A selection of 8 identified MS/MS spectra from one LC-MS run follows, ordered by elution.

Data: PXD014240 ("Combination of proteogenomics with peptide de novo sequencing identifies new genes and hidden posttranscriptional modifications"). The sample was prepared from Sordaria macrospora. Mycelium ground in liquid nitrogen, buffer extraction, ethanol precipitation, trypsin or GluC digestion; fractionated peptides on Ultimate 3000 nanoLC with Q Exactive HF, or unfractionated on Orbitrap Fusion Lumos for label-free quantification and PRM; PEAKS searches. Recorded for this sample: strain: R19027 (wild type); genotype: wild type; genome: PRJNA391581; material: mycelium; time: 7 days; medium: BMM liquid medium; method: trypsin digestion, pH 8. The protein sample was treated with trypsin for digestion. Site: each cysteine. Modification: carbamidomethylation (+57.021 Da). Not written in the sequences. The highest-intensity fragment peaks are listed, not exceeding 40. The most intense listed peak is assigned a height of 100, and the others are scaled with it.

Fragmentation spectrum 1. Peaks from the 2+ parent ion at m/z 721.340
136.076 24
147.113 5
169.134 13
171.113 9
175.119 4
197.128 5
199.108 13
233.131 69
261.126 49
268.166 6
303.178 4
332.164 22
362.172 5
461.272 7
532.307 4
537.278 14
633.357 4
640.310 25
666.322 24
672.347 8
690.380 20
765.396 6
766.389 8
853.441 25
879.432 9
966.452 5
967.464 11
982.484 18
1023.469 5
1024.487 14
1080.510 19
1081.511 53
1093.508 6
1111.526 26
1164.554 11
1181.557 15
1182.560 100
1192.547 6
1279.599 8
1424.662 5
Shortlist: {"YPTGGSNVESFGAR": "almost certain"}
Calculated monoisotopic mass: 1440.6634 Da; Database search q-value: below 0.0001; Taxon: Sordaria macrospora; Order taken from the database: Y1-P2, G4-S6, S10-F11, G12-A13
Marked peaks: [(136.076, "immonium Y"), (175.119, "y1+"), (233.131, "a2+"), (261.126, "b2+"), (303.178, "y3+"), (362.172, "b3+"), (537.278, "y5+"), (666.322, "y6+"), (765.396, "y7+"), (879.432, "y8+"), (1080.510, "y11+"), (1181.557, "y12+")]
Probable second peptide in the scan: M[+15.9949]LAEEYGTASNIK (2+, m/z 721.85): y1+ 147.113, b3+ 332.164, y4+ 461.272, y5+ 532.307, y6+ 633.357, y7+ 690.380, y8+ 853.441, y9+ 982.484, y10+ 1111.526, y11+ 1182.560

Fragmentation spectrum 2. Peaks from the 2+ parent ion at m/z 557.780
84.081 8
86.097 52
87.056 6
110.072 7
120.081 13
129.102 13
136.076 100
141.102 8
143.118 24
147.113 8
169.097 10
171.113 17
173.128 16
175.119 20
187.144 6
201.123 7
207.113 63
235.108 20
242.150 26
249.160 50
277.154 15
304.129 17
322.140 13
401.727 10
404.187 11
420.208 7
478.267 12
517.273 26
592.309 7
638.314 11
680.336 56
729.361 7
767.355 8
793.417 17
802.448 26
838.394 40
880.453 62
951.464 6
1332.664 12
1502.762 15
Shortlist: {"AYSLYLNDR": "almost certain"}
Calculated monoisotopic mass: 1113.5455 Da; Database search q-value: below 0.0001; Taxon: Sordaria macrospora; Order taken from the database: A1-Y2, N7-D8
Marked peaks: [(86.097, "immonium L/I"), (87.056, "immonium N"), (136.076, "immonium Y"), (173.128, "SL-CO internal"), (175.119, "y1+"), (201.123, "SL internal"), (207.113, "a2+"), (235.108, "b2+"), (249.160, "LY-CO internal"), (277.154, "LY internal"), (304.129, "b3-H2O+"), (322.140, "b3+"), (404.187, "y3+"), (517.273, "y4+"), (680.336, "y5+"), (793.417, "y6+"), (880.453, "y7+")]
Probable second peptide in the scan: GIAAPLNPAYK (2+, m/z 557.82): y1+ 147.113, b2+ 171.113, b3+ 242.150, y4+ 478.267, y5+ 592.309, y7+ 802.448

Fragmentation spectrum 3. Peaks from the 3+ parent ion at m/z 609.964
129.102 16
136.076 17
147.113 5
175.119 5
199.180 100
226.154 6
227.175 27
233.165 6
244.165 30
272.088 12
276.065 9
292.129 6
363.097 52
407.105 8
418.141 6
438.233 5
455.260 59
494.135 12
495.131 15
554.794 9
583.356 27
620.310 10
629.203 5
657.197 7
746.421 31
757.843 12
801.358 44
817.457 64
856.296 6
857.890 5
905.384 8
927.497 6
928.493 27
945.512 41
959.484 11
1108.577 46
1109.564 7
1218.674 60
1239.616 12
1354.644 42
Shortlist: {"LLSCDMYQAYKPNPK": "almost certain"}
Calculated monoisotopic mass: 1826.8695 Da; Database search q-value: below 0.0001; Taxon: Sordaria macrospora; Order taken from the database: P12-N13
Marked peaks: [(129.102, "y1-H2O+"), (136.076, "immonium Y"), (147.113, "y1+"), (199.180, "a2+"), (226.154, "y2-H2O+"), (227.175, "b2+"), (244.165, "y2+"), (276.065, "CD internal"), (292.129, "YQ internal"), (363.097, "SCD internal"), (407.105, "CDM internal"), (438.233, "y4-NH3+"), (455.260, "y4+"), (494.135, "SCDM internal"), (554.794, "y9++"), (583.356, "y5+"), (620.310, "y10++"), (746.421, "y6+"), (757.843, "y12++"), (801.358, "y13++"), (817.457, "y7+"), (857.890, "y14++"), (928.493, "y8-NH3+"), (945.512, "y8+"), (1108.577, "y9+"), (1239.616, "y10+"), (1354.644, "y11+")]

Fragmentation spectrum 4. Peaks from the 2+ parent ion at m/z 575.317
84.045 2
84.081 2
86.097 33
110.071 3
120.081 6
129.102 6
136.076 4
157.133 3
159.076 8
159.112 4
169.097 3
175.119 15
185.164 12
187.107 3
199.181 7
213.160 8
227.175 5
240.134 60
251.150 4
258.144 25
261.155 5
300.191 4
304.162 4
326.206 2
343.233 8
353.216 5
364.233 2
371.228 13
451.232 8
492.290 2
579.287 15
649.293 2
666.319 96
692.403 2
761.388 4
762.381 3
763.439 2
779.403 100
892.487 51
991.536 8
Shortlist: {"ASVLLSQFER": "almost certain"}
Calculated monoisotopic mass: 1148.6190 Da; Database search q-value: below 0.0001; Taxon: Sordaria macrospora; Order taken from the database: A1-S2
Marked peaks: [(84.045, "immonium E-H2O"), (86.097, "immonium L/I"), (120.081, "immonium F"), (159.076, "b2+"), (159.112, "SV-CO internal"), (169.097, "SV-H2O internal"), (175.119, "y1+"), (185.164, "VL-CO internal"), (187.107, "SV internal"), (199.181, "LL-CO internal"), (213.160, "VL internal"), (227.175, "LL internal"), (240.134, "b3-H2O+"), (258.144, "b3+"), (300.191, "SVL internal"), (304.162, "y2+"), (343.233, "a4+"), (353.216, "b4-H2O+"), (371.228, "b4+"), (451.232, "y3+"), (579.287, "y4+"), (649.293, "y5-NH3+"), (666.319, "y5+"), (761.388, "y6-H2O+"), (762.381, "y6-NH3+"), (779.403, "y6+"), (892.487, "y7+")]

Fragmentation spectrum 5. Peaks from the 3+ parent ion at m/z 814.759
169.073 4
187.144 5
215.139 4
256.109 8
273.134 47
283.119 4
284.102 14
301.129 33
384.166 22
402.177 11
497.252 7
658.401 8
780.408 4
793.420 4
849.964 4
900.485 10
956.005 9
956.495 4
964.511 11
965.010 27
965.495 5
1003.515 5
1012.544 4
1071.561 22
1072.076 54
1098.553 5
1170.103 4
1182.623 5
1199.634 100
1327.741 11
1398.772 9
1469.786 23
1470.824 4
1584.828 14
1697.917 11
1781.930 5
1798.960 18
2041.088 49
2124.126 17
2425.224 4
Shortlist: {"NWTIETLDAAKPVETDRLNGAK": "almost certain"}
Calculated monoisotopic mass: 2441.2551 Da; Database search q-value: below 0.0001; Taxon: Sordaria macrospora; Order taken from the database: N1-W2, D8-A9, P12-V13, E14-D16, R17-K22
Marked peaks: [(187.144, "TI-CO internal"), (215.139, "TI internal"), (273.134, "a2+"), (283.119, "b2-H2O+"), (284.102, "b2-NH3+"), (301.129, "b2+"), (384.166, "b3-H2O+"), (402.177, "b3+"), (497.252, "b4-H2O+"), (658.401, "y6+"), (964.511, "y18++"), (1003.515, "y9+"), (1012.544, "y19-NH3++"), (1071.561, "y20++"), (1199.634, "y11+"), (1327.741, "y12+"), (1398.772, "y13+"), (1584.828, "y15+"), (1697.917, "y16+"), (1781.930, "y17-NH3+"), (1798.960, "y17+"), (2041.088, "y19+"), (2124.126, "y20-H2O+")]

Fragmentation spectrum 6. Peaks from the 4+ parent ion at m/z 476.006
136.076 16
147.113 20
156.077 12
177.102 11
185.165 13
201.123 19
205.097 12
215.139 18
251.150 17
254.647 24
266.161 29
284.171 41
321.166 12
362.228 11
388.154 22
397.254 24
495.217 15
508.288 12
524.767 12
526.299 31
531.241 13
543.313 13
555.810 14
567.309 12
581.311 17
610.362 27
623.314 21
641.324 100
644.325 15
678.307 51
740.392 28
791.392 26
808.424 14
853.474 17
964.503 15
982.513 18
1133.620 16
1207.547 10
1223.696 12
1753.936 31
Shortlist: {"FGTKEDLKELVDELHK": "almost certain"}
Calculated monoisotopic mass: 1899.9942 Da; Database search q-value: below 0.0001; Taxon: Sordaria macrospora; Order taken from the database: T3-D6
Marked peaks: [(147.113, "y1+"), (177.102, "a2+"), (205.097, "b2+"), (251.150, "LH internal"), (254.647, "y4-H2O++"), (266.161, "y2-H2O+"), (284.171, "y2+"), (321.166, "y5++"), (397.254, "y3+"), (495.217, "DELH internal"), (508.288, "y4-H2O+"), (524.767, "b9++"), (526.299, "y4+"), (555.810, "y9++"), (581.311, "b10++"), (623.314, "y5-H2O+"), (641.324, "y5+"), (678.307, "b6+"), (740.392, "y6+"), (791.392, "b7+"), (853.474, "y7+"), (964.503, "y8-H2O+"), (982.513, "y8+"), (1223.696, "y10+"), (1753.936, "y15+")]

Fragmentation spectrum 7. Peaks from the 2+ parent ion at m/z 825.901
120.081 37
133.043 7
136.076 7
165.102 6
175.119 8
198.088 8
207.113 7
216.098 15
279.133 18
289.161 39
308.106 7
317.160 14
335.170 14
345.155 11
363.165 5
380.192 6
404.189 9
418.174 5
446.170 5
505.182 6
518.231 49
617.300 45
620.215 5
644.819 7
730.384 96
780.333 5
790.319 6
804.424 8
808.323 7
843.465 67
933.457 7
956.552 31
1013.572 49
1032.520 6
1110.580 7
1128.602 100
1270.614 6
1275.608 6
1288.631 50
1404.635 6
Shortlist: {"VFEGGEVEGGVWMVR": "highly likely"}
Calculated monoisotopic mass: 1649.7872 Da; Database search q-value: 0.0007; Taxon: Sordaria macrospora; Order taken from the database: V1-F2, G4-E6, G9-V14
Marked peaks: [(120.081, "immonium F"), (175.119, "y1+"), (730.384, "y6-NH3+"), (804.424, "y7+"), (933.457, "y8+"), (1032.520, "y9+"), (1275.608, "y12+"), (1404.635, "y13+")]

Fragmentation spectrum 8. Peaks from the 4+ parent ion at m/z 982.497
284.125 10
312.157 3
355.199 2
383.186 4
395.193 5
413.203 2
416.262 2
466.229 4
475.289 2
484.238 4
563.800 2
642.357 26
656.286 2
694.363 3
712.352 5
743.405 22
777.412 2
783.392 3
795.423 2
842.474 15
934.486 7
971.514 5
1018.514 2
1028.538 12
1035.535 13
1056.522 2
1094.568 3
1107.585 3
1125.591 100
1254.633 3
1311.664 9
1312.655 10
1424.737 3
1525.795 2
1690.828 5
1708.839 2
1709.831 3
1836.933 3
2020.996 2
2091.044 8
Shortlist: {"FKSTVEEITPEGTTSTPTIAPDVTLGEPGEVTPEQLR": "highly likely"}
Calculated monoisotopic mass: 3925.9684 Da; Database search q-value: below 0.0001; Taxon: Sordaria macrospora; Order taken from the database: F1-I8, P10-T16, P17-A20, P21-V23, P33-E34, Q35-R37
Marked peaks: [(284.125, "PEG internal"), (312.157, "PDV internal"), (413.203, "PDVT internal"), (416.262, "y3+"), (484.238, "PGEVT internal"), (642.357, "y5+"), (743.405, "y6+"), (842.474, "y7+"), (934.486, "b8+"), (971.514, "y8+"), (1018.514, "b9-NH3+"), (1028.538, "y9+"), (1035.535, "b9+"), (1107.585, "y10-H2O+"), (1125.591, "y10+"), (1254.633, "y11+"), (1311.664, "y12+"), (1424.737, "y13+"), (1525.795, "y14+"), (1690.828, "b16-H2O+"), (1708.839, "b16+"), (1709.831, "b16+ isotope"), (1836.933, "y17+"), (2091.044, "b20+")]